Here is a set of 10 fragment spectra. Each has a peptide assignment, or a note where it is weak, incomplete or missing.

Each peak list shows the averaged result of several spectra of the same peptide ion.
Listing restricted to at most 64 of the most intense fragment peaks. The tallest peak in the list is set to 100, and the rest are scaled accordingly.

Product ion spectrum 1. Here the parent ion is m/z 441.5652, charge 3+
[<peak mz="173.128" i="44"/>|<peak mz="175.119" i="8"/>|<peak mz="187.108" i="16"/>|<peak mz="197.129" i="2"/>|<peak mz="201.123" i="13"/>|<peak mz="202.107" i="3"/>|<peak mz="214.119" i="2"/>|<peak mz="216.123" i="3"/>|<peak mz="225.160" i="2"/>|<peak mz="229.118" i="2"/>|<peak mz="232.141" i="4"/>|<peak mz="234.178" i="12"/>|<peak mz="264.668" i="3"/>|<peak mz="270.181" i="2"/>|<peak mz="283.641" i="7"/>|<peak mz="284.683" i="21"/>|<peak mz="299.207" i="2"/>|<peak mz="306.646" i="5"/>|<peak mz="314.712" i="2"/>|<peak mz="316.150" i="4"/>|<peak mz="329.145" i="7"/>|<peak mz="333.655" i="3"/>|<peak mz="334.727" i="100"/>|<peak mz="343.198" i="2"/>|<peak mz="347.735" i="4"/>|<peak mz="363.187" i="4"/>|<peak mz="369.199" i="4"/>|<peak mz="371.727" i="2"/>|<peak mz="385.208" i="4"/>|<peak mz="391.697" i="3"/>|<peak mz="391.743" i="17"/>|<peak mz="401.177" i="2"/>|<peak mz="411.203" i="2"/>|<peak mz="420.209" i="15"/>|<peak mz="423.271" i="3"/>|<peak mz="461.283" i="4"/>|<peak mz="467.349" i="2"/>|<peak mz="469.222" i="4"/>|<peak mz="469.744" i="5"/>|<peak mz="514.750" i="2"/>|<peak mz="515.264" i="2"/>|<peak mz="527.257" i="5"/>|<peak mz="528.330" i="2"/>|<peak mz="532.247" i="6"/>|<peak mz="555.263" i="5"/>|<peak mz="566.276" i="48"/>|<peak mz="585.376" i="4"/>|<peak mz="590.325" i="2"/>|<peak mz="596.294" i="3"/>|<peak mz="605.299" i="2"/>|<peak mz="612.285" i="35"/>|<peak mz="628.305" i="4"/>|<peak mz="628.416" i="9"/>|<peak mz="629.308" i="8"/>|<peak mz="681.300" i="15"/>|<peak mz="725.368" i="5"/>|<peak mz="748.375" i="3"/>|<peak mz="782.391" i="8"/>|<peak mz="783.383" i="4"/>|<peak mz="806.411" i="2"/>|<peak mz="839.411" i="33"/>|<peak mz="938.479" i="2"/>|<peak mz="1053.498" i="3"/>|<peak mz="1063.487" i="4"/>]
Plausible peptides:
- LGVDVGGIGDAHGR	99%
Peak assignments: {"175.119": "y1", "214.119": "int VGG", "232.141": "y2", "270.181": "b3", "306.646": "y6++", "329.145": "int DVGG", "363.187": "y7++", "369.199": "y3", "385.208": "b4", "391.697": "y8++", "411.203": "y9-H2O++", "420.209": "y9++", "469.744": "y10++", "527.257": "y11++", "555.263": "y5", "596.294": "y13-H2O++", "605.299": "y13++", "612.285": "y6", "725.368": "y7", "782.391": "y8", "783.383": "y8 13C", "839.411": "y9", "938.479": "y10", "1053.498": "y11"}

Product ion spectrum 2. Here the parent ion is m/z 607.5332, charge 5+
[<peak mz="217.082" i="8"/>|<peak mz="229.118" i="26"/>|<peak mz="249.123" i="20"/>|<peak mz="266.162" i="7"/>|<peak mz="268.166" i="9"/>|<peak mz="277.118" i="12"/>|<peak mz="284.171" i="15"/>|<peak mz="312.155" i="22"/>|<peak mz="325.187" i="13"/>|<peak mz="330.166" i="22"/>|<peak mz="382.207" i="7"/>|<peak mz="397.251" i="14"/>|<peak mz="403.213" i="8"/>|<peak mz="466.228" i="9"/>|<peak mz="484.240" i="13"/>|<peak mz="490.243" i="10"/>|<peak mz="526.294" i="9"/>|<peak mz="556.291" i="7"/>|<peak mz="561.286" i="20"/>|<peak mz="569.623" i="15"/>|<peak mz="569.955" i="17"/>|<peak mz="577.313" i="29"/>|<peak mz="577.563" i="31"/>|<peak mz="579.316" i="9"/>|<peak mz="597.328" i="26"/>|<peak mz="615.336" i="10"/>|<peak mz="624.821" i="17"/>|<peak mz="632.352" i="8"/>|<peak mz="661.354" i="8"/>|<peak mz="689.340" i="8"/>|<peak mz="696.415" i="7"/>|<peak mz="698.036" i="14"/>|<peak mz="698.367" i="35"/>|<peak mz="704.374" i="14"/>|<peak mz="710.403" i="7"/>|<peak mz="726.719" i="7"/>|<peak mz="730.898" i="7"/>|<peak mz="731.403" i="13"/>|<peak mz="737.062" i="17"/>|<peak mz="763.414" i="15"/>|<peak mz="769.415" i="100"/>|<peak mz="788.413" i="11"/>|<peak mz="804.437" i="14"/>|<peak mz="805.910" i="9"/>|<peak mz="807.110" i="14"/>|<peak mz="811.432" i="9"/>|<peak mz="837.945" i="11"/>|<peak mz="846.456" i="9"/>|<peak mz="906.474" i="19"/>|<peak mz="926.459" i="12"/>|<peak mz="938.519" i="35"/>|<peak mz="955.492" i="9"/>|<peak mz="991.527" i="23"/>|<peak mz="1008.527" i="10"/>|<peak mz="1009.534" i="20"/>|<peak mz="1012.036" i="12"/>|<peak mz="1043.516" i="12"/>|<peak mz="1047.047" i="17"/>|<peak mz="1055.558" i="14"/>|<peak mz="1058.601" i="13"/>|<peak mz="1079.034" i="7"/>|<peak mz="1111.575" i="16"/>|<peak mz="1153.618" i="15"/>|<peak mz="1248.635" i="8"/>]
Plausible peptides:
- LDTITALPVQGLHVDLVHGKDDVAELHK	99%
Peak assignments: {"217.082": "int DT", "229.118": "b2", "266.162": "y2-H2O", "284.171": "y2", "312.155": "b3-H2O", "325.187": "int PVQ", "330.166": "b3", "382.207": "int PVQG", "526.294": "y4", "556.291": "y10++", "615.336": "b6", "624.821": "y11++", "632.352": "int PVQGLH", "661.354": "y18+++", "710.403": "b7-H2O", "730.898": "y13++", "731.403": "y13++ 13C", "737.062": "y20+++", "769.415": "y21+++", "788.413": "y14++", "807.110": "y22+++", "811.432": "y7", "837.945": "y15++", "906.474": "y16++", "926.459": "y8", "991.527": "y18++", "1047.047": "y19-NH3++", "1055.558": "y19++", "1111.575": "y10", "1153.618": "y21++", "1248.635": "y11"}

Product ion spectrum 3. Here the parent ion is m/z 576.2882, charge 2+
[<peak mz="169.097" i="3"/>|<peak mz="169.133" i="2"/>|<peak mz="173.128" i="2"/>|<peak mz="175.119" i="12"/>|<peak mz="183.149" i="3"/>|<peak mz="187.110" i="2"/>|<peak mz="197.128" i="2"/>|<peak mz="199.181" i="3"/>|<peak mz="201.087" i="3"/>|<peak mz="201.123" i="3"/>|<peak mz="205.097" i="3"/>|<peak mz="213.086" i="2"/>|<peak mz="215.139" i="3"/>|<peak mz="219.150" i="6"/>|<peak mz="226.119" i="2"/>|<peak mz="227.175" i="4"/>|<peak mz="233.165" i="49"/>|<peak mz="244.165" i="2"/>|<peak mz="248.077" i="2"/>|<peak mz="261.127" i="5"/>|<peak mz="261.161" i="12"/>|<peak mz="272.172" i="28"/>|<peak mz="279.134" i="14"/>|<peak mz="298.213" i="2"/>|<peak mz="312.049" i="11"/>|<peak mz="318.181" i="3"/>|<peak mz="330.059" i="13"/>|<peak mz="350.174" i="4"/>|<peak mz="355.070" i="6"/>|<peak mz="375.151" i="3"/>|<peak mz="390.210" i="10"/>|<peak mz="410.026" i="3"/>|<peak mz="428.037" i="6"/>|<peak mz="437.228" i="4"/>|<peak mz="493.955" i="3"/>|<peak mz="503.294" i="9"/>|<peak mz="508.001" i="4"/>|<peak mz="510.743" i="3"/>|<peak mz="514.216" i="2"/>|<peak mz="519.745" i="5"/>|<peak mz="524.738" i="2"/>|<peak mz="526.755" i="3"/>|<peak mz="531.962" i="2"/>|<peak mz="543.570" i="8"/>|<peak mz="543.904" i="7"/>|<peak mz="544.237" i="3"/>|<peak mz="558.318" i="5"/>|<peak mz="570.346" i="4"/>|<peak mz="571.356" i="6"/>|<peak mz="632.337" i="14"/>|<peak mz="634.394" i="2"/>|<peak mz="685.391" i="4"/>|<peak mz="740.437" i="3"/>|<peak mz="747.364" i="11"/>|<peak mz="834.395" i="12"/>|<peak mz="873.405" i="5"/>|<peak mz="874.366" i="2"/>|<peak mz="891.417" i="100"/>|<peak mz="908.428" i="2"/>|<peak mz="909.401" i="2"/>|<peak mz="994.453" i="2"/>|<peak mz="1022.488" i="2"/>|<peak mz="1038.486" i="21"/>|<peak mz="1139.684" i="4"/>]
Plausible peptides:
- LFGSDELSQR	99%
Peak assignments: {"173.128": "int LS-CO", "175.119": "y1", "201.123": "int LS", "205.097": "int FG", "233.165": "a2", "261.161": "b2", "318.181": "b3", "390.210": "y3", "503.294": "y4", "510.743": "y9-H2O++", "519.745": "y9++", "632.337": "y5", "747.364": "y6", "834.395": "y7", "873.405": "y8-H2O", "891.417": "y8", "1038.486": "y9"}

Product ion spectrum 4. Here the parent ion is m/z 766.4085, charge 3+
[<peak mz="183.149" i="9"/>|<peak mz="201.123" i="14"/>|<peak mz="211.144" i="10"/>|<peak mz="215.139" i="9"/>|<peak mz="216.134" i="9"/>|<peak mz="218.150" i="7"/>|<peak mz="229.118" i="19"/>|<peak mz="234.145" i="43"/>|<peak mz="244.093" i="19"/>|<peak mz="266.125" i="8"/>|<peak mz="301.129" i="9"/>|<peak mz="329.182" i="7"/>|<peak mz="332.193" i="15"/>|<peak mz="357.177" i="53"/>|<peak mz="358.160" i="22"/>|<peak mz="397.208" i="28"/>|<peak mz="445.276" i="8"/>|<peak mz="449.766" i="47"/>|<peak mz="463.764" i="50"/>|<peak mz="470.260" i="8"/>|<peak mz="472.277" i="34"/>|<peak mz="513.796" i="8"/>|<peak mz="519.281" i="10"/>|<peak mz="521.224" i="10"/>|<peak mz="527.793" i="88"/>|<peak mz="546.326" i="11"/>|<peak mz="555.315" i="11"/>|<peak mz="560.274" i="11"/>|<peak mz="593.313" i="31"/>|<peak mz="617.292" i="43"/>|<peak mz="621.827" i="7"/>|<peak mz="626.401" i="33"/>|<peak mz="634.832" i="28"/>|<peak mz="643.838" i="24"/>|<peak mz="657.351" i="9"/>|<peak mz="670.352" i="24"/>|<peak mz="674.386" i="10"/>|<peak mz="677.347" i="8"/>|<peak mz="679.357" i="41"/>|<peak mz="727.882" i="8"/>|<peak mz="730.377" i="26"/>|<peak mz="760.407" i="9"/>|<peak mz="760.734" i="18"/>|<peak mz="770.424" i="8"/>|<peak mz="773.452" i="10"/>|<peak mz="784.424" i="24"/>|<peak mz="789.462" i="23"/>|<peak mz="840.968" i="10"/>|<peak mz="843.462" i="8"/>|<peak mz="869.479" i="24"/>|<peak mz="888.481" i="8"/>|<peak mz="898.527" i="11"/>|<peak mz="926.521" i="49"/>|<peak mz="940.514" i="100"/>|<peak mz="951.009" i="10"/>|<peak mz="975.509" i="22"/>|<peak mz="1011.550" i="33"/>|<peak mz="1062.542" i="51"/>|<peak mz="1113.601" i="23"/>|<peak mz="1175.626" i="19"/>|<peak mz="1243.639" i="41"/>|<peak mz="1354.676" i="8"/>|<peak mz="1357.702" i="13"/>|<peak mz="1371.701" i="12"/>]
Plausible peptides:
- KRLVEYHQMTAPLIGYYSK	99%
Peak assignments: {"183.149": "int PL-CO", "201.123": "int VE-CO", "211.144": "int PL", "216.134": "y2-H2O", "229.118": "int VE", "234.145": "y2", "266.125": "int HQ", "301.129": "int YH", "357.177": "y6-NH3++", "397.208": "y3", "463.764": "b7++", "519.281": "b8-NH3++", "527.793": "b8++", "560.274": "y4", "593.313": "b9++", "617.292": "y5", "626.401": "b5", "634.832": "b10-H2O++", "643.838": "b10++", "670.352": "b11-H2O++", "677.347": "y12-H2O++", "679.357": "b11++", "727.882": "b12++", "730.377": "y6", "760.407": "p-H2O+++", "760.734": "p-NH3+++", "784.424": "b13++", "789.462": "b6", "840.968": "b14++", "843.462": "y7", "869.479": "b15++", "898.527": "a7", "926.521": "b7", "940.514": "y8", "951.009": "b16++", "1011.550": "y9", "1243.639": "y11", "1354.676": "y12-NH3", "1357.702": "b11", "1371.701": "y12"}

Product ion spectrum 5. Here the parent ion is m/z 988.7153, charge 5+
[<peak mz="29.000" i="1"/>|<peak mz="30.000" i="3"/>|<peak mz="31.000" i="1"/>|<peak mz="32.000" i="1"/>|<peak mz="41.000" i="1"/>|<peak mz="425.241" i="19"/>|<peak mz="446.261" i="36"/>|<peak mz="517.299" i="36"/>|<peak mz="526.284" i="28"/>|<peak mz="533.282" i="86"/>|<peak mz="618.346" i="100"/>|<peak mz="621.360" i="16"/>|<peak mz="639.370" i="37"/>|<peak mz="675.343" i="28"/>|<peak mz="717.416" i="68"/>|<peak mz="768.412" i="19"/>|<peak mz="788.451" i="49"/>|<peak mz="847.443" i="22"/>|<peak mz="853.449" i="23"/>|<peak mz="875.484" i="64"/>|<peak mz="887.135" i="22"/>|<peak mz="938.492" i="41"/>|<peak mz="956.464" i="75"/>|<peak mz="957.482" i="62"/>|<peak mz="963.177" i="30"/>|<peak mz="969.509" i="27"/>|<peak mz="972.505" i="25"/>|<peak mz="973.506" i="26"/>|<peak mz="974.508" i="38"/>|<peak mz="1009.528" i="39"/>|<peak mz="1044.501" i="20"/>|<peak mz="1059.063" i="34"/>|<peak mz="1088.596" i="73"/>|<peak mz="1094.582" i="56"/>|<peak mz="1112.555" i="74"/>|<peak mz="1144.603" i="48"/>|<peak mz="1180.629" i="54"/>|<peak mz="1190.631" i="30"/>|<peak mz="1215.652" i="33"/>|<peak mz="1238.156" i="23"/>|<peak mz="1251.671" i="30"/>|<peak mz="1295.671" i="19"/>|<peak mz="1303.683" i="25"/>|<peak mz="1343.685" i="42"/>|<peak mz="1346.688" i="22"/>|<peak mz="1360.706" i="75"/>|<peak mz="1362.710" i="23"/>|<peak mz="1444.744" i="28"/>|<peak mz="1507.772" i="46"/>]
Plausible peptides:
- LDPVTLEVTQAIHNDLKPFGATINNTTQTLWFGNTVNSAVTAIDAK	90%
Peak assignments: {"425.241": "b4", "446.261": "y4", "517.299": "y5", "526.284": "b5", "618.346": "y6", "621.360": "b6-H2O", "639.370": "b6", "717.416": "y7", "768.412": "b7", "788.451": "y8", "875.484": "y9", "972.505": "y10-NH3", "973.506": "y10-NH3 13C", "1009.528": "y19-H2O++", "1088.596": "y11", "1303.683": "y13", "1343.685": "y14-NH3", "1360.706": "y14", "1507.772": "y15"}

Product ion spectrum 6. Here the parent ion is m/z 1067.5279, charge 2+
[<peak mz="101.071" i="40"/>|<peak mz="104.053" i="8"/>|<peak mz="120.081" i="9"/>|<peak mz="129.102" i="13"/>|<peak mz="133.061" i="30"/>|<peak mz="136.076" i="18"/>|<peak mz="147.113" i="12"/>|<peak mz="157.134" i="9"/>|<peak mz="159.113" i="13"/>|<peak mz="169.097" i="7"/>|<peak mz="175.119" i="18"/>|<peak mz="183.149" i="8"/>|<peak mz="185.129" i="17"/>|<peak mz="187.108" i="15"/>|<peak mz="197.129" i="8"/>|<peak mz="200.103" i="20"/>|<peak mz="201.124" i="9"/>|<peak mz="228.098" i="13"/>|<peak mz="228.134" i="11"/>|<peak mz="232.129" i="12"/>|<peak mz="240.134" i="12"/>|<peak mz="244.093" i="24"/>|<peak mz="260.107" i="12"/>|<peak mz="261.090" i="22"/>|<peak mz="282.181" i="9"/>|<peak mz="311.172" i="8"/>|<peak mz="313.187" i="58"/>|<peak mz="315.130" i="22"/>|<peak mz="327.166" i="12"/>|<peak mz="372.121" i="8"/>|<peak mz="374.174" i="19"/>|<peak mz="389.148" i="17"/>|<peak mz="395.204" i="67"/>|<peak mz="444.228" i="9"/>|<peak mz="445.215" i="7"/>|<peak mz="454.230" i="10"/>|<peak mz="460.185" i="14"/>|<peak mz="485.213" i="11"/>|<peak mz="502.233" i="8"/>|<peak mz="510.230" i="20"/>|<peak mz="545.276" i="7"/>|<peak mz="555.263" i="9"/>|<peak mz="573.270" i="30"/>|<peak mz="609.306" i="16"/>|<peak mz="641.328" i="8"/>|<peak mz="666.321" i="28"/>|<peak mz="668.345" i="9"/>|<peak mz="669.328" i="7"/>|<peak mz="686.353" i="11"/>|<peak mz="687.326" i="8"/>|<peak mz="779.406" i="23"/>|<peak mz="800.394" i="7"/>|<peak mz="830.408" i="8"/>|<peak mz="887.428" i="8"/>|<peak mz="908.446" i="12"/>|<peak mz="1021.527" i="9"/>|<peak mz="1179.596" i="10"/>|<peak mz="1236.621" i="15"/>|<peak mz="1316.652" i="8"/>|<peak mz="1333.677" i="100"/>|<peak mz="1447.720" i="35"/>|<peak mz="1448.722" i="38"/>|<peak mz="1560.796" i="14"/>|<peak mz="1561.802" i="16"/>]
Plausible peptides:
- LAQMEIN[Deamidated]PGGTLELGVDYGR	99%
Peak assignments: {"101.071": "Q immonium", "104.053": "M immonium", "136.076": "Y immonium", "157.134": "a2", "175.119": "y1", "185.129": "b2", "200.103": "int AQ", "260.107": "int QM", "261.090": "int ME", "313.187": "b3", "374.174": "int MEI", "389.148": "int QME", "395.204": "y3", "444.228": "b4", "460.185": "int AQME", "502.233": "int QMEI", "510.230": "y4", "545.276": "a5", "555.263": "b5-H2O", "573.270": "b5", "609.306": "y5", "666.321": "y6", "668.345": "b6-H2O", "669.328": "b6-NH3", "686.353": "b6", "779.406": "y7", "908.446": "y8", "1021.527": "y9", "1179.596": "y11", "1236.621": "y12", "1316.652": "y13-NH3", "1333.677": "y13"}

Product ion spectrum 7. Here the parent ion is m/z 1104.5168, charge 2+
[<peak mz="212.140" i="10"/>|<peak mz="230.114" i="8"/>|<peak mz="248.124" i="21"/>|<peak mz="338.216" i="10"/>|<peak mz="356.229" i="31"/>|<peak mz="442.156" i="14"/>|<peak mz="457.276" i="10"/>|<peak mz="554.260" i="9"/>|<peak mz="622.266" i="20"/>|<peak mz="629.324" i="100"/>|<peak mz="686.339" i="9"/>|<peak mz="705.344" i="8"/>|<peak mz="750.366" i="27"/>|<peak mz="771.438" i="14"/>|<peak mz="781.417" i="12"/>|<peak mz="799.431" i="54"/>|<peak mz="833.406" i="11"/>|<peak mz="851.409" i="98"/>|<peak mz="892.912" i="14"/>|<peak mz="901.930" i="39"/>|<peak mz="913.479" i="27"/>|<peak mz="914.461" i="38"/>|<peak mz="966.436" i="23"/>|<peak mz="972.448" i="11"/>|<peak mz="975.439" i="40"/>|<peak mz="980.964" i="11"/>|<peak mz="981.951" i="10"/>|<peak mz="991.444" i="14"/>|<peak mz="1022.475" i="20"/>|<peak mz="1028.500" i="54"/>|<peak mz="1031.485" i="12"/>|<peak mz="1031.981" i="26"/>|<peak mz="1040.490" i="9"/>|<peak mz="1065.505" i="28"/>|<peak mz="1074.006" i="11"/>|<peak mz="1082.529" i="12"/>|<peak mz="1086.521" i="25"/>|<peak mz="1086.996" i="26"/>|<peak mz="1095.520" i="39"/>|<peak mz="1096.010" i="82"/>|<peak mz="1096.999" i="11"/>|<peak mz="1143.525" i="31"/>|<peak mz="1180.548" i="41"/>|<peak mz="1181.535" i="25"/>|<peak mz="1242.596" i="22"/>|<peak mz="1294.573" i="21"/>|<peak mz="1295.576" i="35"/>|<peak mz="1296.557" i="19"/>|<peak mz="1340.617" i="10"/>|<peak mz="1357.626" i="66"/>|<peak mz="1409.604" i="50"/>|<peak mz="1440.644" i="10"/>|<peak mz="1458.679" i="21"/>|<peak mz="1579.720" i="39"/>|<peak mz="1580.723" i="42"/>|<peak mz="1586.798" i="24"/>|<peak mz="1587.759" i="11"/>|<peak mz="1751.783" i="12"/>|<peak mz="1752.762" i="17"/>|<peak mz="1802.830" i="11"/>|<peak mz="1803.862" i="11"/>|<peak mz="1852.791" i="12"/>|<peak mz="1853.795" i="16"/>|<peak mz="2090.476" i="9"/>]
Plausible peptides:
- KVQTGDGINN[Deamidated]DVDTKTDGTTQ	55%
- KVQTGDGIN[Deamidated]NDVDTKTDGTTQ	45%
Peak assignments for the first candidate: {"230.114": "y2-H2O", "248.124": "y2", "338.216": "b3-H2O", "356.229": "b3", "457.276": "b4", "622.266": "y6", "629.324": "b6", "686.339": "b7", "750.366": "y7", "771.438": "a8", "781.417": "b8-H2O", "799.431": "b8", "833.406": "y8-H2O", "851.409": "y8", "892.912": "b17-H2O++", "901.930": "b17++", "913.479": "b9", "966.436": "y9", "972.448": "b19-NH3++", "980.964": "b19++", "1022.475": "b20-H2O++", "1028.500": "b10", "1031.485": "b20++", "1031.981": "b20++ 13C", "1065.505": "y10", "1095.520": "p-H2O++", "1096.010": "p-NH3++", "1143.525": "b11", "1180.548": "y11", "1181.535": "y11 13C", "1242.596": "b12", "1295.576": "y12", "1340.617": "b13-NH3", "1357.626": "b13", "1409.604": "y13", "1440.644": "b14-H2O", "1458.679": "b14", "1579.720": "y15", "1580.723": "y15 13C", "1751.783": "y17", "1752.762": "y17 13C", "1802.830": "b17", "1803.862": "b17 13C", "1852.791": "y18", "1853.795": "y18 13C"}

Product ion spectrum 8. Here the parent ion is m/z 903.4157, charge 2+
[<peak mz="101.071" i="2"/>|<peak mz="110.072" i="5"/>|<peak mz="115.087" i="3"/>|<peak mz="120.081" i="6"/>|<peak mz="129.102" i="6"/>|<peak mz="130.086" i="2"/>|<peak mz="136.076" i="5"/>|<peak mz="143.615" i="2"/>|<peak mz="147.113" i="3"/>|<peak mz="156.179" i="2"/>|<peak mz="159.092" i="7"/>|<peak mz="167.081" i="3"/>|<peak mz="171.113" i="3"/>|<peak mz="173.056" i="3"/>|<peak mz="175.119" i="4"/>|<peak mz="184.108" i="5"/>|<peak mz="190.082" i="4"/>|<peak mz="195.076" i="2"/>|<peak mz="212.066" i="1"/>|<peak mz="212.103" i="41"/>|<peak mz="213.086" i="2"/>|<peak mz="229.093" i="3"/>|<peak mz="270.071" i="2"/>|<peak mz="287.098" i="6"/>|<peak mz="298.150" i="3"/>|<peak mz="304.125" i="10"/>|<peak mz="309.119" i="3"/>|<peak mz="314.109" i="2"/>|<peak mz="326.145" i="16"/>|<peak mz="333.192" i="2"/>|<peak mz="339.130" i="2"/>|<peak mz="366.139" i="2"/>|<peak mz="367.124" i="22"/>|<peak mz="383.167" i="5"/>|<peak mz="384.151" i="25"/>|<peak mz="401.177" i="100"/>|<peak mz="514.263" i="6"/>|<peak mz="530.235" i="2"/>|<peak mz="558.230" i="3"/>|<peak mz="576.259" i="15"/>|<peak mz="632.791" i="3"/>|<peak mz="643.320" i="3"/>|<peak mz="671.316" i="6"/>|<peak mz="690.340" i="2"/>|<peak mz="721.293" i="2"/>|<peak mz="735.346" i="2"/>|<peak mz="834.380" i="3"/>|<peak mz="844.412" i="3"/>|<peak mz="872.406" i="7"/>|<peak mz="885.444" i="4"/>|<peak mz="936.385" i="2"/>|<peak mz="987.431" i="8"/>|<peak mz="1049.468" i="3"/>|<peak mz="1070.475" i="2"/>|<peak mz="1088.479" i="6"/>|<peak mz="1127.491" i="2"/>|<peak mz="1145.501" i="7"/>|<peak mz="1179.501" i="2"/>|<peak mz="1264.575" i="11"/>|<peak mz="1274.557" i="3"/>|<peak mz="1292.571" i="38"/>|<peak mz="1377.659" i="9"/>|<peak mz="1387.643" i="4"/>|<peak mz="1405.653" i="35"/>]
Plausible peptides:
- LGWSQYHDTGFIPNNG	99%
Peak assignments: {"101.071": "Q immonium", "110.072": "H immonium", "120.081": "F immonium", "136.076": "Y immonium", "159.092": "W immonium", "171.113": "b2", "173.056": "y2-NH3", "184.108": "int PN-CO", "190.082": "y2", "212.103": "int PN", "229.093": "int NN", "287.098": "y3-NH3", "304.125": "y3", "326.145": "int PNN", "383.167": "y4-H2O", "384.151": "y4-NH3", "401.177": "y4", "514.263": "y5", "735.346": "b6", "844.412": "a7", "872.406": "b7", "987.431": "b8", "1070.475": "b9-H2O", "1088.479": "b9", "1127.491": "b10-H2O", "1145.501": "b10", "1264.575": "a11", "1274.557": "b11-H2O", "1292.571": "b11", "1377.659": "a12", "1387.643": "b12-H2O", "1405.653": "b12"}

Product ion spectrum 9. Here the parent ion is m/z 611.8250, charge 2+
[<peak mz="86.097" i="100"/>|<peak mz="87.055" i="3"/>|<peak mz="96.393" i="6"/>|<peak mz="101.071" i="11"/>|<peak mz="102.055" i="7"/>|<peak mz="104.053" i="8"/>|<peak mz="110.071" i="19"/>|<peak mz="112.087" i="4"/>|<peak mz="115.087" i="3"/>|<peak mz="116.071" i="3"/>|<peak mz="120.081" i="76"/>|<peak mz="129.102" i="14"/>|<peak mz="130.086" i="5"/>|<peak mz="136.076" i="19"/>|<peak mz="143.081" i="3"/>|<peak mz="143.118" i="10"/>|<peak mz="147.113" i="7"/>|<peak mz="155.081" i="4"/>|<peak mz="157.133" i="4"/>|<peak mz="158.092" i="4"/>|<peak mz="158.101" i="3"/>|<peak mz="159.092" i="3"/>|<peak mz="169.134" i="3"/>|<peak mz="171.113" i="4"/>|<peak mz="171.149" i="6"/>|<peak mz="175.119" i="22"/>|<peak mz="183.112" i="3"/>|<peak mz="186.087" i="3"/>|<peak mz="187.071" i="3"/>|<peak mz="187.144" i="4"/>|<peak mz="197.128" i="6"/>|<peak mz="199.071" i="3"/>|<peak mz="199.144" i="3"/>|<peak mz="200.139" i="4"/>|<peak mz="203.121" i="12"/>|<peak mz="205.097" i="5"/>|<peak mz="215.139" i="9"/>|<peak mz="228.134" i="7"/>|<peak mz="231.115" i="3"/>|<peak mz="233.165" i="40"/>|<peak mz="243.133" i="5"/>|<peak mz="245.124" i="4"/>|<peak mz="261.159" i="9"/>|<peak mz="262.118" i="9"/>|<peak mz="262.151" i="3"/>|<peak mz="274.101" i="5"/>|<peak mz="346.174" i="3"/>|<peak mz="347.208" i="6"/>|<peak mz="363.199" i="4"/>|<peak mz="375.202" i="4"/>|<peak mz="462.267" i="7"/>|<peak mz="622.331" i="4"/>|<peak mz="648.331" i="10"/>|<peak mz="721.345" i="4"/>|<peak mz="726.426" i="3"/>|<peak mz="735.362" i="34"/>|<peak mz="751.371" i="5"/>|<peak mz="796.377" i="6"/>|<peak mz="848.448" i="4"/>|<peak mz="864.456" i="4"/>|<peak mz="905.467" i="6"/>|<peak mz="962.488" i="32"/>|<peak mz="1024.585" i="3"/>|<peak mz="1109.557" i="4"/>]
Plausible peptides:
- LFGGISGEVTSR	99%
Peak assignments: {"86.097": "L/I immonium", "102.055": "E immonium", "112.087": "R-NH3 immonium", "120.081": "F immonium", "143.118": "int GI-CO", "158.092": "y1-NH3", "171.113": "int GI", "175.119": "y1", "187.071": "int GE", "205.097": "int FG", "228.134": "int GGI", "233.165": "a2", "245.124": "y2-NH3", "261.159": "b2", "262.118": "int FGG", "262.151": "y2", "274.101": "int SGE", "346.174": "y3-NH3", "347.208": "a4", "363.199": "y3", "375.202": "b4", "462.267": "y4", "648.331": "y6", "735.362": "y7", "848.448": "y8", "905.467": "y9", "962.488": "y10", "1109.557": "y11"}

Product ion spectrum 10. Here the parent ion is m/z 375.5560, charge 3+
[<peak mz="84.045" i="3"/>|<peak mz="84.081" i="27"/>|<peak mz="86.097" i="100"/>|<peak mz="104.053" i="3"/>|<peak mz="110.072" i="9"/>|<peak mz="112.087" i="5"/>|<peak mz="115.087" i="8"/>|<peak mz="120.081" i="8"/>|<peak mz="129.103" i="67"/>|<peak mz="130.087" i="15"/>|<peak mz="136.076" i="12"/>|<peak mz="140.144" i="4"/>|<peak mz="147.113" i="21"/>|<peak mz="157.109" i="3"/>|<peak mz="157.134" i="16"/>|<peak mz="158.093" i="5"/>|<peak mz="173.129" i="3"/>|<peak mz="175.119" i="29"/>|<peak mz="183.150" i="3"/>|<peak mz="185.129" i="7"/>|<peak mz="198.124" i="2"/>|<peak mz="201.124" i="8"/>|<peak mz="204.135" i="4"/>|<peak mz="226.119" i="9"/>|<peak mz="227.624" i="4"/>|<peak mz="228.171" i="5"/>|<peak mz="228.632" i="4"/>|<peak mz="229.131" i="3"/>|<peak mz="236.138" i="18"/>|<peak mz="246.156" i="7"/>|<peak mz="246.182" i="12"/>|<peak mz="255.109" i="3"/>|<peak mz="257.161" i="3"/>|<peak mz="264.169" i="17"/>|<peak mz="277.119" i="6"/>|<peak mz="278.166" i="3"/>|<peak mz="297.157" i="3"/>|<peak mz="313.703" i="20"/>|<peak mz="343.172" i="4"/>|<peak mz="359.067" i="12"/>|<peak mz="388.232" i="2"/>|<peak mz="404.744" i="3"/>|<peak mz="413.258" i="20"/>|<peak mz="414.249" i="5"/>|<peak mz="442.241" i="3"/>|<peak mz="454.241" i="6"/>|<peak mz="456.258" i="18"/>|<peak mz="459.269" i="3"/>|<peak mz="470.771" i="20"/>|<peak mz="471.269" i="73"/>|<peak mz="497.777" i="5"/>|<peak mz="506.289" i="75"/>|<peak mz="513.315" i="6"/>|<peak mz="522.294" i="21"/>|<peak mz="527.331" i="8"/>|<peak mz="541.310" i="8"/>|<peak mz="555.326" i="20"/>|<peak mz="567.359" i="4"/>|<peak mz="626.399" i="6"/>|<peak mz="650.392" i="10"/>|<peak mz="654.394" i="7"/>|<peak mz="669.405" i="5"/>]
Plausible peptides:
- LADRVVPQAR	99%
Peak assignments: {"84.045": "Q-NH3 immonium", "86.097": "L/I immonium", "112.087": "R-NH3 immonium", "157.109": "y1-H2O", "157.134": "a2", "158.093": "y1-NH3", "175.119": "y1", "185.129": "b2", "198.124": "int PQ-CO", "226.119": "int PQ", "227.624": "y4-NH3++", "228.632": "b4++", "229.131": "y2-NH3", "236.138": "y4++", "246.156": "y2", "278.166": "b5++", "297.157": "int PQA", "343.172": "int ADR", "404.744": "y7-NH3++", "413.258": "y7++", "442.241": "int ADRV", "454.241": "y4-NH3", "456.258": "b4", "470.771": "y8++", "471.269": "y4", "497.777": "y9-NH3++", "506.289": "y9++", "527.331": "a5", "555.326": "b5", "626.399": "a6", "654.394": "b6", "669.405": "y6"}

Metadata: The origin of the sample is Escherichia coli. Fragmentation type: HCD.